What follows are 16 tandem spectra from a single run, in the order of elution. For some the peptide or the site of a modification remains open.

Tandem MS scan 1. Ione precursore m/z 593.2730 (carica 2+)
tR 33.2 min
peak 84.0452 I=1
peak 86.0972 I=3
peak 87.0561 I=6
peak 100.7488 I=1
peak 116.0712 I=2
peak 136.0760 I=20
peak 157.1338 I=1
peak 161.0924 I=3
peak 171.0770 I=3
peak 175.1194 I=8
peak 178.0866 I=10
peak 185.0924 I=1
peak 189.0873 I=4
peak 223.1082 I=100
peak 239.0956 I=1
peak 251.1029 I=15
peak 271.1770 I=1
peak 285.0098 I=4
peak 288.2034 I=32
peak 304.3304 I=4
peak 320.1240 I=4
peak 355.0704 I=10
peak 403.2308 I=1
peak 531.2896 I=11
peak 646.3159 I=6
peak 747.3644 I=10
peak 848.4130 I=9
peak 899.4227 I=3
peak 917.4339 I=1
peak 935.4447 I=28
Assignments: Q-NH3 immonium (84.05), L/I immonium (86.10), Y immonium (136.08), internal ST-CO (161.09), internal ST-H2O (171.08), y(1) (175.12), internal ST (189.09), a(2) (223.11), b(2) (251.10), y(2)-NH3 (271.18), y(2) (288.20), b(3)-H2O (320.12), y(3) (403.23), y(4) (531.29), y(5) (646.32), y(6) (747.36), y(7) (848.41), y(8)-H2O (917.43), y(8) (935.44)
First choice: SYSTTDQDLR
Confidence in the match: 99%

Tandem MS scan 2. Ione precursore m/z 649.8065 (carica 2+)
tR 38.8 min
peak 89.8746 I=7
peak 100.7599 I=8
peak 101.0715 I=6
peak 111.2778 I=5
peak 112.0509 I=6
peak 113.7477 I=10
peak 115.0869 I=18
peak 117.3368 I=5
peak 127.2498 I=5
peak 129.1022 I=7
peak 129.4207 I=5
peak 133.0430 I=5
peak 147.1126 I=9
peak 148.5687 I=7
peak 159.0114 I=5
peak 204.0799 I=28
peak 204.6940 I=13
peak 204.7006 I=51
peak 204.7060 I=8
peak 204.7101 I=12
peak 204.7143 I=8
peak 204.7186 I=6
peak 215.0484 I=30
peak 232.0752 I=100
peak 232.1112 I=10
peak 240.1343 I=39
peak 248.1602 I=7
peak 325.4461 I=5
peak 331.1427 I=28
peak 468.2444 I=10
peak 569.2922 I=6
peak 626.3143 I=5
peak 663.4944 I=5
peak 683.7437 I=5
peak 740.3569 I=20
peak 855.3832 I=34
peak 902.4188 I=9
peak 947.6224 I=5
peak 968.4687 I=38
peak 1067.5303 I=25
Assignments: y(1)-H2O (129.10), C(cam) immonium (133.04), y(1) (147.11), a(2) (204.08), b(2) (232.08), y(2) (248.16), b(3) (331.14), y(4) (468.24), y(5) (569.29), y(6) (626.31), y(7) (740.36), y(8) (855.38), y(9) (968.47), y(10) (1067.53)
First choice: AC[Carbamidomethyl]VIDNGTGYTK
Confidence in the match: 99%

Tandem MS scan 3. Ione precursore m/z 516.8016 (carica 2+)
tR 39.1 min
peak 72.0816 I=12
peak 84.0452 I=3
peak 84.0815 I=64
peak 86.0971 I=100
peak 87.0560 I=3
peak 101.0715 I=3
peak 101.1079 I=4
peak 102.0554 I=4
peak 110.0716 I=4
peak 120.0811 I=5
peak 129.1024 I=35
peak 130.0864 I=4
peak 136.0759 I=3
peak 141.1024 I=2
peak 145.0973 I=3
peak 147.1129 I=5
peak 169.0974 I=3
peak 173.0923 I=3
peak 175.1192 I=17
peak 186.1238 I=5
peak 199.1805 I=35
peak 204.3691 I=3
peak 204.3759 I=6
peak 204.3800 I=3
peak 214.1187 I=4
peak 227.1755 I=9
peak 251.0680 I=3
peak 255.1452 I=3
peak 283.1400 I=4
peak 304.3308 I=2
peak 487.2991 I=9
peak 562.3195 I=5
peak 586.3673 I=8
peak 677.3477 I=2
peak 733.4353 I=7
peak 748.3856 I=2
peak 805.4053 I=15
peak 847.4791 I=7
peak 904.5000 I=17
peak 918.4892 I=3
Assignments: V immonium (72.08), K-NH3 immonium (84.08), N immonium (87.06), a(1) (101.11), F immonium (120.08), b(2)-NH3 (169.10), y(1) (175.12), b(2) (186.12), b(3)-NH3 (283.14), y(4) (487.30), y(5) (586.37), y(6) (733.44), y(7) (847.48), y(8) (904.50)
First choice: KGNFVNVVR
Confidence in the match: 99%

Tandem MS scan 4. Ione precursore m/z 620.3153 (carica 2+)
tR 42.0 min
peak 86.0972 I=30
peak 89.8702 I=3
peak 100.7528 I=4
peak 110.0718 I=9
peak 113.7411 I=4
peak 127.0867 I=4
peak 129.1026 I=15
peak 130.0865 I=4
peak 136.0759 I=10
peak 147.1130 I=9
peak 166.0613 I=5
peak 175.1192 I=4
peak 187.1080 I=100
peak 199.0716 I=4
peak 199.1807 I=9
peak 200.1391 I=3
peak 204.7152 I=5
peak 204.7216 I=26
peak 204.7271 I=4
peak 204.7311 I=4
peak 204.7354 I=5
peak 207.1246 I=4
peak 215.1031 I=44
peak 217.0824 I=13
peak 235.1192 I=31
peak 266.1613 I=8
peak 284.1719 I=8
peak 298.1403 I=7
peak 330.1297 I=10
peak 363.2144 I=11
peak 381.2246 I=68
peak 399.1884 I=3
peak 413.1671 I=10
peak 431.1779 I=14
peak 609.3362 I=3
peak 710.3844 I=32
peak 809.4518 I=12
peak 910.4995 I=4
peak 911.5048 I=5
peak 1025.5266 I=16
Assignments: L/I immonium (86.10), H immonium (110.07), y(1)-H2O (129.10), y(1)-NH3 (130.09), y(1) (147.11), a(2) (187.11), internal DT-H2O (199.07), internal PH-CO (207.12), b(2) (215.10), internal DT (217.08), internal PH (235.12), y(2)-H2O (266.16), y(2) (284.17), b(3) (330.13), y(3)-H2O (363.21), y(3) (381.22), b(4)-H2O (413.17), b(4) (431.18), y(5) (609.34), y(6) (710.38), y(7) (809.45), y(8) (910.50), y(8) iso1 (911.50), y(9) (1025.53)
First choice: DVDTVTLDPHK
Confidence in the match: 75%
Competing matches: another sequence or form 25%

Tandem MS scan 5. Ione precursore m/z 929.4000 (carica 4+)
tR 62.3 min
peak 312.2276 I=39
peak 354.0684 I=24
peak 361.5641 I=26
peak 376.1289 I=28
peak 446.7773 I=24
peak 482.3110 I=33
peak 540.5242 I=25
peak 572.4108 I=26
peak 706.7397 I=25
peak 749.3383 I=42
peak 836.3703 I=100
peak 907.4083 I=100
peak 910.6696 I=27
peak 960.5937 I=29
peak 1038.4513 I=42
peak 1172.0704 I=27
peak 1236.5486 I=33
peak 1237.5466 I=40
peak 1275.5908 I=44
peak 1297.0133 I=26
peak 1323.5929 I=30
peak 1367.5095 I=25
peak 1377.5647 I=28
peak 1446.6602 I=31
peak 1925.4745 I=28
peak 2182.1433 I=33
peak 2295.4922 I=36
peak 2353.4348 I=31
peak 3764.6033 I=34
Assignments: internal C[Carbamidomethyl]NT (376.13), y(6) (749.34), y(7) (836.37), y(8) (907.41), y(9) (1038.45), y(11) (1236.55), y(11) iso1 (1237.55)
First choice: TIC[Carbamidomethyl]NTN[Deamidated]LC[Carbamidomethyl]PGQRPC[Carbamidomethyl]QDSLSNC[Carbamidomethyl]PTMASAGQC[Carbamidomethyl]WK picked at isotope +1
Confidence in the match: 15%
Competing matches: TIC[Carbamidomethyl]N[Deamidated]TNLC[Carbamidomethyl]PGQRPC[Carbamidomethyl]QDSLSNC[Carbamidomethyl]PTMASAGQC[Carbamidomethyl]WK picked at isotope +1 15%; TIC[Carbamidomethyl]NTNLC[Carbamidomethyl]PGQRPC[Carbamidomethyl]QDSLSN[Deamidated]C[Carbamidomethyl]PTMASAGQC[Carbamidomethyl]WK picked at isotope +1 15%; another sequence or form 55%

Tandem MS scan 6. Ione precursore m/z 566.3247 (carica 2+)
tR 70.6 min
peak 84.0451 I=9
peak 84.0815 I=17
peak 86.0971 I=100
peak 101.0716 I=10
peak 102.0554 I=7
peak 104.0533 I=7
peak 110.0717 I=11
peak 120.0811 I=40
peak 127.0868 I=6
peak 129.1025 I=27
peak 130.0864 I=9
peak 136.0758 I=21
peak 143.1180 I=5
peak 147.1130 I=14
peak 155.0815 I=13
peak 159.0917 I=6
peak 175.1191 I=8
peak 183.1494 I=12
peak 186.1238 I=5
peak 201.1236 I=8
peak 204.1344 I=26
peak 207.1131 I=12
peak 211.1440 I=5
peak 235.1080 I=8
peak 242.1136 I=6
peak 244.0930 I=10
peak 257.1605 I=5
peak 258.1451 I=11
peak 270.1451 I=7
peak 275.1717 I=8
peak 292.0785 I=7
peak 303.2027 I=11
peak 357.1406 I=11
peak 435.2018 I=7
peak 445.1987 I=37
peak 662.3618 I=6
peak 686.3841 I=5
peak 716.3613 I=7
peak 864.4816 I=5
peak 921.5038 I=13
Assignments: K-NH3 immonium (84.08), L/I immonium (86.10), F immonium (120.08), internal PG-CO (127.09), y(1)-H2O (129.10), y(1)-NH3 (130.09), y(1) (147.11), internal PG (155.08), a(2) (183.15), y(2)-H2O (186.12), y(2) (204.13), b(2) (211.14), internal PGS (242.11), y(3) (303.20), internal PGSD (357.14), b(7) (716.36), y(8) (864.48), y(9) (921.50)
First choice: LPGSDVFLVGK
Confidence in the match: 99%

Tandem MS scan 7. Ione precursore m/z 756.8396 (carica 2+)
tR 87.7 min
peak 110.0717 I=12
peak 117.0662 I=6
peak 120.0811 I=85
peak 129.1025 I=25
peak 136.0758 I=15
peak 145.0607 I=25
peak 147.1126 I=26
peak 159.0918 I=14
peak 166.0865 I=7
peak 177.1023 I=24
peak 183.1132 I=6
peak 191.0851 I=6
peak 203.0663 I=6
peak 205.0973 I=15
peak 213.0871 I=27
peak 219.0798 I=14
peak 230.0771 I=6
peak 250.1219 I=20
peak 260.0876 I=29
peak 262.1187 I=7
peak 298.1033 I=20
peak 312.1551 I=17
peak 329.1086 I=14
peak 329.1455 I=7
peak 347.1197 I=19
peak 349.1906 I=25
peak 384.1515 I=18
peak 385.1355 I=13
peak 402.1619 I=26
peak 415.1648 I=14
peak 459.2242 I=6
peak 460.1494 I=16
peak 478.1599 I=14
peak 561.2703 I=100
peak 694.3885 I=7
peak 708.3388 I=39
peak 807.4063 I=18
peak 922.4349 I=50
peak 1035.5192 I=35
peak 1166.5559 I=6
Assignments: a(2) (117.07), F immonium (120.08), y(1)-H2O (129.10), b(2) (145.06), y(1) (147.11), internal SM-CO (191.09), internal DS (203.07), internal PD (213.09), internal SM (219.08), y(2) (250.12), b(3) (260.09), internal PDV (312.16), b(4)-H2O (329.11), b(4) (347.12), y(3) (349.19), internal PDVC (415.16), internal MLDV (459.22), b(5)-H2O (460.15), b(5) (478.16), y(5) (561.27), y(6) (708.34), y(7) (807.41), y(8) (922.43), y(9) (1035.52), y(10) (1166.56)
First choice: SGDSMLDVFPDVCK
Confidence in the match: 99%

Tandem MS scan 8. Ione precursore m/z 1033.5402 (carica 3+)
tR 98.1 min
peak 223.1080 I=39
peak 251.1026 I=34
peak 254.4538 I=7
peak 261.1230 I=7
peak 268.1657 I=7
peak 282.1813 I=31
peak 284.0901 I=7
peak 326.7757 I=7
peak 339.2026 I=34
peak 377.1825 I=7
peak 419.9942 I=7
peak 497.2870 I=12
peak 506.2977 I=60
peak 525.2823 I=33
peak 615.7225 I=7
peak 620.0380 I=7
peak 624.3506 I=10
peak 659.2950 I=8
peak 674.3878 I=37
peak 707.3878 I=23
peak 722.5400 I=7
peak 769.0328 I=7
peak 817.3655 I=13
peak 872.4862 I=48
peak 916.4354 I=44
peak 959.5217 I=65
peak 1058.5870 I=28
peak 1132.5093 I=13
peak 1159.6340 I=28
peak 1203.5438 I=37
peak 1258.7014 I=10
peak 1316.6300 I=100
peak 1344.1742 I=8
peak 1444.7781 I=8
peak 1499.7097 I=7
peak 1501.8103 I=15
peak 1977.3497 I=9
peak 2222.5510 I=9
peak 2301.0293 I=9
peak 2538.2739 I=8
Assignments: internal PY (261.12), internal AIP (282.18), internal PALG (339.20), y(4) (506.30), internal PALGW (525.28), internal PALGWV (624.35), b(5) (659.30), y(6) (674.39), b(7) (817.37), y(8) (872.49), b(8) (916.44), y(9) (959.52), y(10) (1058.59), b(10) (1132.51), y(11) (1159.63), b(11) (1203.54), y(12) (1258.70), b(12) (1316.63), y(13) (1444.78), y(14) (1501.81)
First choice: M[Oxidation]FNHLSAVSEAIPALGWVTVSPTPAPYVK
Confidence in the match: 85%
Competing matches: MFNH[Oxidation]LSAVSEAIPALGWVTVSPTPAPYVK 10%
Positional isomers that this scan does not fully resolve.

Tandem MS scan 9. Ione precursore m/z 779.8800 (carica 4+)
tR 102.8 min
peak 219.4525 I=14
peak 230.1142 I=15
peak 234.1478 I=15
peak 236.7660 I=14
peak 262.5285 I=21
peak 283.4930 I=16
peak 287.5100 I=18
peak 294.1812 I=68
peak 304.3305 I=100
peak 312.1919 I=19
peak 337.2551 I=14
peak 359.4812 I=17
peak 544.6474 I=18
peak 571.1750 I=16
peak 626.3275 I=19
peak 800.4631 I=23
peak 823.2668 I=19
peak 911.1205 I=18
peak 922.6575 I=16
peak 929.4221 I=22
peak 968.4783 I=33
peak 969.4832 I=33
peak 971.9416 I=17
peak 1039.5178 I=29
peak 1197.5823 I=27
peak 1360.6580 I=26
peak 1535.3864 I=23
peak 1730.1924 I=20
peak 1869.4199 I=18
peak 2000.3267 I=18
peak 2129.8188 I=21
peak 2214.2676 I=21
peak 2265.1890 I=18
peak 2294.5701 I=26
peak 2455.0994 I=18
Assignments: y(5) (626.33), b(8) (929.42), y(9) (968.48), y(9) iso1 (969.48), y(10) (1039.52), y(12) (1197.58), y(13) (1360.66)
First choice: VSM[Oxidation]DLMHVTDWLPTLYSAAGGDIHDLNK picked at isotope +1
Confidence in the match: 25%
Competing matches: VSMDLM[Oxidation]HVTDWLPTLYSAAGGDIHDLNK picked at isotope +1 25%; another sequence or form 50%
Positional isomers that this scan does not fully resolve.

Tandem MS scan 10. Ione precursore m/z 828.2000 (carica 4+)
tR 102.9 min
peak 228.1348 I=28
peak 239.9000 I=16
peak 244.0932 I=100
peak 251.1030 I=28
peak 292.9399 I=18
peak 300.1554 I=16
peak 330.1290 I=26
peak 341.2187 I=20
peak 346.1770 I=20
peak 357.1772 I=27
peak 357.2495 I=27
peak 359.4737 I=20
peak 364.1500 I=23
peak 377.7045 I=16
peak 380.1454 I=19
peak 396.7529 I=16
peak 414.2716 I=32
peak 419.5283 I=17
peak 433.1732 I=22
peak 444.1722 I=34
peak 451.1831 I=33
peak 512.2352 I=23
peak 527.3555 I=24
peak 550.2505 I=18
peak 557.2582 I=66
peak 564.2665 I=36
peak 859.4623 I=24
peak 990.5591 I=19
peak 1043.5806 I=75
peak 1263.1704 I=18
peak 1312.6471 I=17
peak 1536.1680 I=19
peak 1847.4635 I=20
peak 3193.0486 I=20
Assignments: internal EAV (300.16), b(3) (330.13), internal NIL (341.22), internal ENI (357.18), y(3) (357.25), internal YEA (364.15), internal SYE (380.15), y(4) (414.27), b(4) (444.17), internal SYEA (451.18), y(5) (527.36), b(5) (557.26)
First choice: AEENILSYEAVVQHELQ[Deamidated]YTRPVIVLGPLK
Confidence in the match: 30%
Competing matches: AEENILSYEAVVQ[Deamidated]HELQYTRPVIVLGPLK 25%; another sequence or form 45%

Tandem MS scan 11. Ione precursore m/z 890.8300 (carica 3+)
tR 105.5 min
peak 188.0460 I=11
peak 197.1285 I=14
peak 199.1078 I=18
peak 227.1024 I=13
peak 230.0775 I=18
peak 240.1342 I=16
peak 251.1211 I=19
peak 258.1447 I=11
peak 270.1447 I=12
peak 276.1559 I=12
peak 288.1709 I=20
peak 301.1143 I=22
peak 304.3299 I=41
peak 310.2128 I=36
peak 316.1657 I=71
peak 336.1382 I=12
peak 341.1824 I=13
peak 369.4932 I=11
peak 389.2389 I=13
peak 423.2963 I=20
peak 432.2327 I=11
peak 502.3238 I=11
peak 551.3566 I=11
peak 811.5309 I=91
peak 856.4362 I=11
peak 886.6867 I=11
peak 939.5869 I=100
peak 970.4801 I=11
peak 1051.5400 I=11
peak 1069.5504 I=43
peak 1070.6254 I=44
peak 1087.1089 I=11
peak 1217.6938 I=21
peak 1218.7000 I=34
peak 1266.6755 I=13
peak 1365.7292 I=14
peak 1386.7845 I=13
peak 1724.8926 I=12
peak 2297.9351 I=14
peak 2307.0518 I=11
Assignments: internal PV (197.13), internal TP (199.11), internal PE (227.10), b(3)-H2O (240.13), b(3) (258.14), internal TPA (270.14), y(2) (276.16), internal PVI (310.21), internal PAF (316.17), internal FMG (336.14), b(4)-H2O (341.18), y(3) (389.24), internal PVIL (423.30), y(4) (502.32), y(7) (811.53), b(9) (856.44), y(9) (939.59), b(10) (970.48), b(11)-H2O (1051.54), b(11) (1069.55), y(10) (1070.63), y(11) (1217.69), y(11) iso1 (1218.70)
First choice: LGSTPELTGNVITPAFMGAPVILIEK picked at isotope +2
Confidence in the match: 90%

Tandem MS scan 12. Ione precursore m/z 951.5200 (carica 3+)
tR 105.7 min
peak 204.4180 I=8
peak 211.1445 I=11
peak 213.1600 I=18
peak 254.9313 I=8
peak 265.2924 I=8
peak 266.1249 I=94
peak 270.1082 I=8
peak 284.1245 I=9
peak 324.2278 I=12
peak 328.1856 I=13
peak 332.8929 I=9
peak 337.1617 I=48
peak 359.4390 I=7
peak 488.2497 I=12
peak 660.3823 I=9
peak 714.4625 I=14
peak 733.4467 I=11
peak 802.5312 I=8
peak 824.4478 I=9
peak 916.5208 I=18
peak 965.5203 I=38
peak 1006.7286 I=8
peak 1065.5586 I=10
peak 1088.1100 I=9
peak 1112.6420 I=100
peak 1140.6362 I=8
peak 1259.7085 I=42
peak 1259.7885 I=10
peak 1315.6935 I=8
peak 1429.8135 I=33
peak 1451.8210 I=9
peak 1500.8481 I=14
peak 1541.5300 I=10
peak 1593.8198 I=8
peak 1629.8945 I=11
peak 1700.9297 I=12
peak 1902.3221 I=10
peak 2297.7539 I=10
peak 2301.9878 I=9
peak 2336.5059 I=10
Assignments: internal PI (211.14), b(3) (266.12), internal PIL (324.23), b(4) (337.16), b(7) (660.38), y(6) (714.46), y(8) (916.52), b(10) (965.52), y(10) (1112.64), y(11) (1259.71), y(13) (1429.81), y(14) (1500.85), y(15) (1629.89), y(16) (1700.93)
First choice: GHAAPILYAAWAEAGLFPVSDLANLRK picked at isotope +1
Confidence in the match: 90%

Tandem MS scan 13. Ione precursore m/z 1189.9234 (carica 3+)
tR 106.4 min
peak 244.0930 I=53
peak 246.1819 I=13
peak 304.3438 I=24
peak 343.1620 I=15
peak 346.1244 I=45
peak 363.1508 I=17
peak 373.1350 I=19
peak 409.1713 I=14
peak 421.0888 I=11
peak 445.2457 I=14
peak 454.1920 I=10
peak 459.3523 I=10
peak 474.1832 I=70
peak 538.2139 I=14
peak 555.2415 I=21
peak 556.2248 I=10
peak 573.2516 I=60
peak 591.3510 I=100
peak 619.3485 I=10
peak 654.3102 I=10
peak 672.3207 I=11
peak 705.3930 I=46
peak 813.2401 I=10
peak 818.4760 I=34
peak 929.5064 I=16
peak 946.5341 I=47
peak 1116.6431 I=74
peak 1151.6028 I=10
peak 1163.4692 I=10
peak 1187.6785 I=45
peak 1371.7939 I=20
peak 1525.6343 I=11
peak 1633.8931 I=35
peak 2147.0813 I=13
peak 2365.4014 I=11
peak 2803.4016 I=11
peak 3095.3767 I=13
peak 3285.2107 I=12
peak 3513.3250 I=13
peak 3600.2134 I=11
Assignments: internal DQ (244.09), y(2) (246.18), internal DQV (343.16), b(3) (346.12), internal EDQ (373.14), internal PTFV (445.25), b(4) (474.18), b(5)-H2O (555.24), b(5)-NH3 (556.22), b(5) (573.25), y(5) (591.35), b(6)-H2O (654.31), b(6) (672.32), y(6) (705.39), y(7) (818.48), y(8)-NH3 (929.51), y(8) (946.53), y(10) (1116.64), y(11) (1187.68), y(13) (1371.79), y(15) (1633.89)
First choice: TEDQVVSSDFISDTHSSVFDALAGIQLNPTFVK
Confidence in the match: 90%

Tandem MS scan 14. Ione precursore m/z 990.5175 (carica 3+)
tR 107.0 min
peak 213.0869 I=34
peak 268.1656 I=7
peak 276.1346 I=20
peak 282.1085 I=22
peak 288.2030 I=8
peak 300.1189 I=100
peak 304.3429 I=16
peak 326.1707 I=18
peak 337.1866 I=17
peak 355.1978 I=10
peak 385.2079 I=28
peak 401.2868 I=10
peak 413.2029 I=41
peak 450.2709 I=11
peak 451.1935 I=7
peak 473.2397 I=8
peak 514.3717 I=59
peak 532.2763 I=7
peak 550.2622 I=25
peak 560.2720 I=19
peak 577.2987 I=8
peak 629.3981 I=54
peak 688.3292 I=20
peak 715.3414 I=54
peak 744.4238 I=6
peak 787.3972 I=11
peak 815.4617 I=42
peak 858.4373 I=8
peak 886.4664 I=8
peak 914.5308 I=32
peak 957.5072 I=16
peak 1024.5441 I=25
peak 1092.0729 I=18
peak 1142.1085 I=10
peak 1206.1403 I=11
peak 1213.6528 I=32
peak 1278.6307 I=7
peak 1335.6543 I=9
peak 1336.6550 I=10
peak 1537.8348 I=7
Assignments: internal PD (213.09), internal FQ (276.13), b(3)-H2O (282.11), y(2) (288.20), b(3) (300.12), internal PDL (326.17), a(4) (385.21), y(3) (401.29), b(4) (413.20), internal PDLF (473.24), y(4) (514.37), a(5) (532.28), b(5) (560.27), y(5) (629.40), b(6) (688.33), y(6) (744.42), b(7) (787.40), y(7) (815.46), b(8) (886.47), y(8) (914.53), y(21)²⁺ (1092.07), y(11) (1213.65), b(11) (1278.63), b(12) (1335.65), b(12) iso1 (1336.66), y(15) (1537.83)
First choice: SPDLFQVVQLEGPPAGVGNQVADDILIR with a sodium ion in place of a proton (+21.982 Da) (unlocalised)
Confidence in the match: 90%

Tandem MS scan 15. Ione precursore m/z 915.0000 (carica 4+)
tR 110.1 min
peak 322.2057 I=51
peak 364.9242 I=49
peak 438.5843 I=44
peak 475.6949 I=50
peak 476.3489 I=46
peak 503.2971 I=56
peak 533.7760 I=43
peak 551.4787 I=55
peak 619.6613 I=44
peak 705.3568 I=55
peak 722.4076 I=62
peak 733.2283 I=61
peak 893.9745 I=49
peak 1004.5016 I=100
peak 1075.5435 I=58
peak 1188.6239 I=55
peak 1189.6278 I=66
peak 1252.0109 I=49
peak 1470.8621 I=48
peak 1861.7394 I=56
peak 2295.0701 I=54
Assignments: y(4) (503.30), y(6) (705.36), y(9) (1004.50), y(10) (1075.54), y(11) (1188.62), y(11) iso1 (1189.63)
First choice: ITNTFAQPGRASGKPITDLTVAQVLAAVESDGWLK picked at isotope +2
Confidence in the match: 55%
Competing matches: another sequence or form 45%

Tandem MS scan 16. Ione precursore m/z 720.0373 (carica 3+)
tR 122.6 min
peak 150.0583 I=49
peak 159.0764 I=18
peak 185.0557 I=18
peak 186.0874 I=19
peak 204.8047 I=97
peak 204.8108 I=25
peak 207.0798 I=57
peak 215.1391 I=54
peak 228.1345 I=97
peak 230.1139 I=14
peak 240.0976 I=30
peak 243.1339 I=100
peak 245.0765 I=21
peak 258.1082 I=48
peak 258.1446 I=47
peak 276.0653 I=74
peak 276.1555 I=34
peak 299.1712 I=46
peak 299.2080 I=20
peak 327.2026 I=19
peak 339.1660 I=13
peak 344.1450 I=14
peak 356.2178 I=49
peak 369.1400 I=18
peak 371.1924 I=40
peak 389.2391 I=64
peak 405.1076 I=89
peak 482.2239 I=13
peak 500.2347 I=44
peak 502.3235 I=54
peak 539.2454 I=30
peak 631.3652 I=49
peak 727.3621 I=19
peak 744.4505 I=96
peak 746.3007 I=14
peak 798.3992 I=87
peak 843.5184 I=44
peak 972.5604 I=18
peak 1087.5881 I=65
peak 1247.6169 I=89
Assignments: -
First choice: no peptide assigned

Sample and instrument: Proteins were proteolysed with trypsin. Recorded on Q Exactive.